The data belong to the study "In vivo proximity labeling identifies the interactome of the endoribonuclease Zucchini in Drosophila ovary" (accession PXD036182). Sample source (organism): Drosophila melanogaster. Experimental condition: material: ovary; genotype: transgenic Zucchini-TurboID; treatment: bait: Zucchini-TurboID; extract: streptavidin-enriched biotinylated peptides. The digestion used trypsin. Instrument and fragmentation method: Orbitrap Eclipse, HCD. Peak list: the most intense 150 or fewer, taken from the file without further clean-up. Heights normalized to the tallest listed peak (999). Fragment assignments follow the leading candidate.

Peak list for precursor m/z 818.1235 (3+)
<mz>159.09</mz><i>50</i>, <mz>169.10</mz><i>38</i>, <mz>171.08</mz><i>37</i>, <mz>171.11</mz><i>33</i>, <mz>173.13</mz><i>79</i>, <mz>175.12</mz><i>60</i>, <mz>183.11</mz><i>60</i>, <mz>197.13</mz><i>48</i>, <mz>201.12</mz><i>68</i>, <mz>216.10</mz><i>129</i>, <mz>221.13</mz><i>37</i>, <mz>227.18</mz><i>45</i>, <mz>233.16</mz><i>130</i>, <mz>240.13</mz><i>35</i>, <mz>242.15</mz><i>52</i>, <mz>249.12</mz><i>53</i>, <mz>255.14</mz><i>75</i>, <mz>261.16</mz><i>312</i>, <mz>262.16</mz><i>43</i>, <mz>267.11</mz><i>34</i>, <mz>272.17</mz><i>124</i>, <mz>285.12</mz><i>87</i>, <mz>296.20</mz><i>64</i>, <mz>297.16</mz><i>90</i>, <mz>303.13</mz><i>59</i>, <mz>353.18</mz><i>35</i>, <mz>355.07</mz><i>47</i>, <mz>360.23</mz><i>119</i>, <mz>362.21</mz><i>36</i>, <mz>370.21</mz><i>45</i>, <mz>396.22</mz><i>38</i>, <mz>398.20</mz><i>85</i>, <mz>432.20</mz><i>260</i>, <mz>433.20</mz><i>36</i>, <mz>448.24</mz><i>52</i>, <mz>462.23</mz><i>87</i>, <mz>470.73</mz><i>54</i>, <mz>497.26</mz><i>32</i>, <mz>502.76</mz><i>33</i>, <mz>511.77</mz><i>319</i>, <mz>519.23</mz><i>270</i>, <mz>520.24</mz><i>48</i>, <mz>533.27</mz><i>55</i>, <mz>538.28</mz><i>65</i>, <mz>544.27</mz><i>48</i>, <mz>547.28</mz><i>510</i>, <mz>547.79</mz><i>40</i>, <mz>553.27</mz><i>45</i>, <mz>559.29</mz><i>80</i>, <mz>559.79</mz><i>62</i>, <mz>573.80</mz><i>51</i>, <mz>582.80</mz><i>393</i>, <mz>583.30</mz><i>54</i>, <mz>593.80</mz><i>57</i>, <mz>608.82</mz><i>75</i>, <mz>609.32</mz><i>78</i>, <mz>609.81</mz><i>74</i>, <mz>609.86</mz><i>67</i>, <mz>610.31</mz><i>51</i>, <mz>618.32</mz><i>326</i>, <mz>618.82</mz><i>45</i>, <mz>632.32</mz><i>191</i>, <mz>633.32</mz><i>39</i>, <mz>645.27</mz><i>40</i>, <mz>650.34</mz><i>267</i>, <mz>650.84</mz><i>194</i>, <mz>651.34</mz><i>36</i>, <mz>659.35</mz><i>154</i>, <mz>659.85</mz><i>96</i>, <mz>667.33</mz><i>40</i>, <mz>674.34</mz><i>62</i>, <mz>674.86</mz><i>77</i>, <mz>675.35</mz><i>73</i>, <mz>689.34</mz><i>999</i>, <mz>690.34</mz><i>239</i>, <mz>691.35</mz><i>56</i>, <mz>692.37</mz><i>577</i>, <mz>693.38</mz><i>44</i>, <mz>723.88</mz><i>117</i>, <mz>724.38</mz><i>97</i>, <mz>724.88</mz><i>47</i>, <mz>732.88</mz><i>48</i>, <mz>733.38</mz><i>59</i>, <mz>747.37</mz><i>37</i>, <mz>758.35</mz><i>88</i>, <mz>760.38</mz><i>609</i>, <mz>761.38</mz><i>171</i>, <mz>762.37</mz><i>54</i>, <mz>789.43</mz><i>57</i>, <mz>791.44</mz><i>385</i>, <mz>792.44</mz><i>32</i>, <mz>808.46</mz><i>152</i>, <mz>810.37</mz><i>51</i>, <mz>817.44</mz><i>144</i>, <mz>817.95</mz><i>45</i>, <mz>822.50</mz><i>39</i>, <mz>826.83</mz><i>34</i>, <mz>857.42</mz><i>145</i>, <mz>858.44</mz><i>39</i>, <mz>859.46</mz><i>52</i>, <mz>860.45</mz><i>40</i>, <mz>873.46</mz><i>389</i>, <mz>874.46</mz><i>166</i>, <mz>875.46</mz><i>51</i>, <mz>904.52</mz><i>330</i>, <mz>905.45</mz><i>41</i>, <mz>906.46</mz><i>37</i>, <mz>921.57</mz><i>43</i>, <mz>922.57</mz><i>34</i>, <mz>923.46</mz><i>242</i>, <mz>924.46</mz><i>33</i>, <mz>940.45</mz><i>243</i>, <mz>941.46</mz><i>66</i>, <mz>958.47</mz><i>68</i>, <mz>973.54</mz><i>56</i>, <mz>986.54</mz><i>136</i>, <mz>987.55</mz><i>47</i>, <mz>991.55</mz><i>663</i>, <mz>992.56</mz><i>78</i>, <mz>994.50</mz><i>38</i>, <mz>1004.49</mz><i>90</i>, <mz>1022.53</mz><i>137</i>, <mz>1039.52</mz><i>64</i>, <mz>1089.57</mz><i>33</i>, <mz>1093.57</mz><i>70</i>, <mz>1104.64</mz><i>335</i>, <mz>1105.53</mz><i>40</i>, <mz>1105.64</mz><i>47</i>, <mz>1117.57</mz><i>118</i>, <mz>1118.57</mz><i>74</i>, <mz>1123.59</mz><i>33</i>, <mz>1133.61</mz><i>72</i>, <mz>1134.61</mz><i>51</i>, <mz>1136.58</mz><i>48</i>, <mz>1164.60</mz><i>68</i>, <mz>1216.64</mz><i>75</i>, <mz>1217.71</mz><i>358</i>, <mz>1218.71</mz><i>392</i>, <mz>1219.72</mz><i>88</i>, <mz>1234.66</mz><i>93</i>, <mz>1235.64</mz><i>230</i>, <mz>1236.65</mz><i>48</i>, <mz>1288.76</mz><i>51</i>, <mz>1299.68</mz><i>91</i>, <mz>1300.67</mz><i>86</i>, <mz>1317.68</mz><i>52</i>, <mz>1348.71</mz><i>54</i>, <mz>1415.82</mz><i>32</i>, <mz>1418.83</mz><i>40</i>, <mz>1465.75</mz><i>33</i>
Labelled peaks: 175.12 -> y1+, 692.37 -> y6+, 791.44 -> y7+, 396.22 -> y7++, 904.52 -> y8+, 991.55 -> y9+, 1104.64 -> y10+, 1217.71 -> y11+, 1288.76 -> y12+, 810.37 -> b8+, 923.46 -> b9+, 462.23 -> b9++, 1022.53 -> b10+, 511.77 -> b10++, 1093.57 -> b11+, 547.28 -> b11++, 1164.60 -> b12+, 582.80 -> b12++, 1235.64 -> b13+, 618.32 -> b13++, 1348.71 -> b14+, 674.86 -> b14++, 675.35 -> y6-NH3+, 973.54 -> y9-H2O+, 905.45 -> b9-H2O+, 502.76 -> b10-H2O++, 538.28 -> b11-H2O++, 573.80 -> b12-H2O++, 171.11 -> internal GL, 173.13 -> internal IS-CO, 183.11 -> internal IS-H2O, 197.13 -> internal VP, 201.12 -> internal IS, 227.18 -> internal LI, 242.15 -> internal AGL, 547.79 -> b11++ isotope, 583.30 -> b12++ isotope, 618.82 -> b13++ isotope, 693.38 -> y6+ isotope, 792.44 -> y7+ isotope, 924.46 -> b9+ isotope, 992.56 -> y9+ isotope, 1105.64 -> y10+ isotope, 1218.71 -> y11+ isotope, 1219.72 -> y11+ 2nd isotope, 1236.65 -> b13+ isotope
Peptide matches:
* EIH(cam)STGAGLVAAALISIVPGYISR	45%
* (cam)-EIHSTGAGLVAAALISIVPGYISR	5%
Positional isomers that this scan does not fully resolve.
Precursor neutral mass: 2451.349 Da